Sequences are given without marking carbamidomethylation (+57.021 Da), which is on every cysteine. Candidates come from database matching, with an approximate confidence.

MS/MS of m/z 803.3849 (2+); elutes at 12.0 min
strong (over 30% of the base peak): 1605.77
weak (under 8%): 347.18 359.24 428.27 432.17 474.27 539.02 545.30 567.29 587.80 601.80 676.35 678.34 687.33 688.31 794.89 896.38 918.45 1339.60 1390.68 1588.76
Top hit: TNTDKQNQMAN[Deamidated]AIR - 98%
PTMs: deamidation on N11
Formula: C63H108N22O25S
Calculated monoisotopic mass: 1604.7577 Da
Explained intensity: 86%
Bonds covered: 7 of 13
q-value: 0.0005
Protein's organism: Brucella abortus
Precursor neutral mass: 1604.755 Da
Order not shown by the fragments: T1-N2, T3-D4, K5-Q6, N7-Q8, A12-R14
Peak assignments: y3 at 359.24, y4 at 474.27, y5 at 545.30, y6 at 676.35, y8 at 918.45, y10(2+) at 587.80, y12 at 1390.68, b4 at 432.17, y12-NH3(2+) at 687.33, parent-NH3(2+) at 794.89, parent at 1605.77

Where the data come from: Source species: Brucella abortus. Sample details: material: cell lysate; extract: Strep-tag affinity pull-down of MpcA (MagStrep XT beads). The protein sample was treated with trypsin for digestion. Data acquired on timsTOF Pro.